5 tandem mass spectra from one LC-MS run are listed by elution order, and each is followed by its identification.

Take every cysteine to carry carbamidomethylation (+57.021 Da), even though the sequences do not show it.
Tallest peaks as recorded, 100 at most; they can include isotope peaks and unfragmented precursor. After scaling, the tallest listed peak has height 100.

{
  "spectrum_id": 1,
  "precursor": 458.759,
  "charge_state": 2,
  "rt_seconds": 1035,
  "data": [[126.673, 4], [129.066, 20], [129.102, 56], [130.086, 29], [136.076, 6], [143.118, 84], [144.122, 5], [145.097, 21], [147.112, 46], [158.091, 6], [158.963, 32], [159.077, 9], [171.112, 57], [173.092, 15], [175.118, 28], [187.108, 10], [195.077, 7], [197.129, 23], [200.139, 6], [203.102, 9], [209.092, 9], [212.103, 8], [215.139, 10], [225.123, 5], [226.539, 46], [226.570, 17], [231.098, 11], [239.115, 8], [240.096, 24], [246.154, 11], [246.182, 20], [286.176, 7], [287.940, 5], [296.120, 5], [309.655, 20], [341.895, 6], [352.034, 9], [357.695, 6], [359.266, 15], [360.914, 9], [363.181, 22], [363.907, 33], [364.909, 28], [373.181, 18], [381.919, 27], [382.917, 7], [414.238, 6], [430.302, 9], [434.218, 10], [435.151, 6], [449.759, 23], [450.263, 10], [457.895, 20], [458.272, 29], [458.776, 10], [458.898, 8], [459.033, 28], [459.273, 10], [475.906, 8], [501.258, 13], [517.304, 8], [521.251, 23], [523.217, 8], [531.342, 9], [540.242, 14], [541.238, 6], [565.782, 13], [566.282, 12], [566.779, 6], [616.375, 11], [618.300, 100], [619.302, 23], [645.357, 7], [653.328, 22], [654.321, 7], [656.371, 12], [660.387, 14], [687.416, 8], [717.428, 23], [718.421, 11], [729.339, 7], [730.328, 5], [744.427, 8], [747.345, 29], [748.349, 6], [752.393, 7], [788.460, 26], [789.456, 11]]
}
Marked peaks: 147.112 -> y1 +K, 246.182 -> y2 +V, 359.266 -> y3 +L, 430.302 -> y4 +A, 531.342 -> y5 +T, 660.387 -> y6 +E, 788.460 -> y7 +Q, 129.102 -> y1-H2O, 130.086 -> y1-NH3, 239.115 -> b2-H2O, 240.096 -> b2-NH3, 540.242 -> b5-H2O, 653.328 -> b6-H2O, 654.321 -> b6-NH3, 752.393 -> b7-H2O, 449.759 -> p-H2O²⁺, 286.176 -> TAL internal, 450.263 -> p-H2O²⁺+i
Putative peptide: QQETALVK [99%]
Probably co-isolated: AVEPSAGMR, 2+, precursor 459.23. Ions: 171.112 -> b2, 175.118 -> y1, 363.181 -> y3, 434.218 -> y4, 521.251 -> y5, 618.300 -> y6, 747.345 -> y7

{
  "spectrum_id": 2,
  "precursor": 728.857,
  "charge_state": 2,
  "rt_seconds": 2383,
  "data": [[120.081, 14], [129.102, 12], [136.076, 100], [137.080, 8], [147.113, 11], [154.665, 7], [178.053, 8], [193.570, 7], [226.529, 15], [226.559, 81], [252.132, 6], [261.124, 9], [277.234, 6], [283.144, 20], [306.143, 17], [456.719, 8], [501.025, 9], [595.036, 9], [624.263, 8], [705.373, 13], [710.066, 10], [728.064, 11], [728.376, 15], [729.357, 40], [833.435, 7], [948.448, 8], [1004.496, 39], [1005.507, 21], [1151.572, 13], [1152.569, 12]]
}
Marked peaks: 147.113 -> y1 +K, 705.373 -> y7, 833.435 -> y8 +Q, 1004.496 -> y10 +GN, 1151.572 -> y11 +F, 306.143 -> b3 +AAY, 129.102 -> y1-H2O, 120.081 -> imm F, 136.076 -> imm Y, 137.080 -> imm Y+i, 1005.507 -> y10+i, 1152.569 -> y11+i
Putative peptide: AAYFGNQDGSVTVK [90%]

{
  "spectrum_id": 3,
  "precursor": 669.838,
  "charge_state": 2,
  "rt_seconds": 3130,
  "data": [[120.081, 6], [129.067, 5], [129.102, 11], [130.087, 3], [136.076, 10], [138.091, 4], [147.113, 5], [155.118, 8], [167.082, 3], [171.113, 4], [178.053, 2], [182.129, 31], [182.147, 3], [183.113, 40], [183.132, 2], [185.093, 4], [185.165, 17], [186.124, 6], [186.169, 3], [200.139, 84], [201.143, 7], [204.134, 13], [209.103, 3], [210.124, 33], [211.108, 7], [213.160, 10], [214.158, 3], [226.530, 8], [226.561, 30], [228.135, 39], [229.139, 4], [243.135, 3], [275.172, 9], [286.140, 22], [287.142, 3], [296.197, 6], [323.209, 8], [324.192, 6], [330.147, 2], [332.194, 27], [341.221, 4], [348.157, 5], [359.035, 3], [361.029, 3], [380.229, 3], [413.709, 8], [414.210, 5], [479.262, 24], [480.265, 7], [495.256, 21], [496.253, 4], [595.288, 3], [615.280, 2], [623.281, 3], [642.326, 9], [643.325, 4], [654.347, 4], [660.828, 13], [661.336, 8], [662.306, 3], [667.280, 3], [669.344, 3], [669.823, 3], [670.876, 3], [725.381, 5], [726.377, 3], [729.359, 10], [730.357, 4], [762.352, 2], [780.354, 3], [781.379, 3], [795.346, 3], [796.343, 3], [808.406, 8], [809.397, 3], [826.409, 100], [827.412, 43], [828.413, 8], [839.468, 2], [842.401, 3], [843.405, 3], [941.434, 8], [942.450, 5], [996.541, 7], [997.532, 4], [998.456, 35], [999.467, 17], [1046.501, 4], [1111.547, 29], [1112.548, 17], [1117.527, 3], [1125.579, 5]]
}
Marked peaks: 147.113 -> y1 +K, 204.134 -> y2 +G, 275.172 -> y3 +A, 332.194 -> y4 +G, 479.262 -> y5 +F, 642.326 -> y6 +Y, 729.359 -> y7 +S, 826.409 -> y8 +P, 413.709 -> y8²⁺, 941.434 -> y9 +D, 998.456 -> y10 +G, 1111.547 -> y11 +I, 228.135 -> b2 +QV, 341.221 -> b3 +I, 129.102 -> y1-H2O, 130.087 -> y1-NH3, 186.124 -> y2-H2O, 808.406 -> y8-H2O, 210.124 -> b2-H2O, 211.108 -> b2-NH3, 323.209 -> b3-H2O, 324.192 -> b3-NH3, 380.229 -> b4-H2O, 495.256 -> b5-H2O, 842.401 -> b8-H2O, 1046.501 -> b10-H2O, 1117.527 -> b11-H2O, 200.139 -> a2, 660.828 -> p-H2O²⁺, 129.067 -> GA internal, 167.082 -> PS-H2O internal, 171.113 -> IG internal, 185.093 -> PS internal, 185.165 -> VI-CO internal, 213.160 -> VI internal, 286.140 -> IGD internal, 330.147 -> PSY-H2O internal, 348.157 -> PSY internal, 623.281 -> PSYFGA internal, 120.081 -> imm F, 136.076 -> imm Y, 186.169 -> VI-CO internal+i, 201.143 -> a2+i, 229.139 -> b2+i, 287.142 -> IGD internal+i, 414.210 -> y8²⁺+i, 480.265 -> y5+i, 643.325 -> y6+i, 661.336 -> p-H2O²⁺+i, 730.357 -> y7+i, 827.412 -> y8+i, 828.413 -> y8+2i, 843.405 -> b8-H2O+i, 999.467 -> y10+i, 1112.548 -> y11+i
Putative peptide: QVIGDPSYFGAGK [99%]

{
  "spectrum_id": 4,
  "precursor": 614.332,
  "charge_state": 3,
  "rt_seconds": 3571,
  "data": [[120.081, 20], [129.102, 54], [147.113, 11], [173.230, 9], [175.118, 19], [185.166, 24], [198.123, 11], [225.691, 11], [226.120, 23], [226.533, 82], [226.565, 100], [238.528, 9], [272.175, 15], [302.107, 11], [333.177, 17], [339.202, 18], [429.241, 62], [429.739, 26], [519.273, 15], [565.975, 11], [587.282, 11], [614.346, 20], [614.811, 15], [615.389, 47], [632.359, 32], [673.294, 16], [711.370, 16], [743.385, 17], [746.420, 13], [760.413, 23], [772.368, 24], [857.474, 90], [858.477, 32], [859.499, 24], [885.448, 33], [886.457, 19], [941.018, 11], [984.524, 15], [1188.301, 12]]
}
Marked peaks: 147.113 -> y1 +K, 333.177 -> y3 +GE, 519.273 -> y5 +SV, 632.359 -> y6 +L, 760.413 -> y7 +Q, 857.474 -> y8 +P, 429.241 -> y8²⁺, 885.448 -> b8, 984.524 -> b9 +V, 129.102 -> y1-H2O, 743.385 -> y7-NH3, 185.166 -> a2, 339.202 -> PQL internal, 429.739 -> y8²⁺+i, 858.477 -> y8+i, 886.457 -> b8+i
Putative peptide: VIKGWDEGVPQLSVGEK [90%]

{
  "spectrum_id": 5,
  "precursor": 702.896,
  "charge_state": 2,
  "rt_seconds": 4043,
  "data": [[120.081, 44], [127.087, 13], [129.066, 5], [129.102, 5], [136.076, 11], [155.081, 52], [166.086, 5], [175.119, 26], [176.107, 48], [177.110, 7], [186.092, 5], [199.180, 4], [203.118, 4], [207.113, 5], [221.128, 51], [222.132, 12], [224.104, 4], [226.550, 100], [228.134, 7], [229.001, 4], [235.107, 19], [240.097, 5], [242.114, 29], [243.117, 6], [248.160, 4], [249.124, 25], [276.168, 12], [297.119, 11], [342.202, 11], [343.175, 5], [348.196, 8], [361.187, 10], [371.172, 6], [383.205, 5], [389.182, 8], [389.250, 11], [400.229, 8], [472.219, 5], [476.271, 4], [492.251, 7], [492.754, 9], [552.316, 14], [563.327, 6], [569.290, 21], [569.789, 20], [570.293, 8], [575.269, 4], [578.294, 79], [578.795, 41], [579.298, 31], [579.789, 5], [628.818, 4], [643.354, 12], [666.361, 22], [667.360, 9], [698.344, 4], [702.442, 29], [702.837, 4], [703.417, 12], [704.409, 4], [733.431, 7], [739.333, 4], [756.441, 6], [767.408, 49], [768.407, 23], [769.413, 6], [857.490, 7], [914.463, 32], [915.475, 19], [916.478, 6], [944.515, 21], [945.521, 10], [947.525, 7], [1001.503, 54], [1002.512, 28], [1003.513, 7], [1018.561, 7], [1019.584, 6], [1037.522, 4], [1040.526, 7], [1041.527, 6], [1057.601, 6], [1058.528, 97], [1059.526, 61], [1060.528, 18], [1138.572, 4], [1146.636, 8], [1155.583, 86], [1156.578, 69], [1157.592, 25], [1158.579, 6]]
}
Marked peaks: 175.119 -> y1 +R, 400.229 -> y4 +PGA, 643.354 -> y7 +GSV, 756.441 -> y8 +I, 857.490 -> y9 +T, 944.515 -> y10 +S, 1057.601 -> y11 +I, 235.107 -> b2 +YA, 348.196 -> b3 +L, 383.205 -> y4-NH3, 207.113 -> a2, 136.076 -> imm Y, 945.521 -> y10+i
Putative peptide: YALISTIGSVPGAR [90%]

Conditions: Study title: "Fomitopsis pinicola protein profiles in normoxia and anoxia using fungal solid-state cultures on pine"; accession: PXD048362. Sampled organism(s): Fomitopsis pinicola. The protein sample was treated with trypsin for digestion. The mass spectrometer was Orbitrap Exploris 480.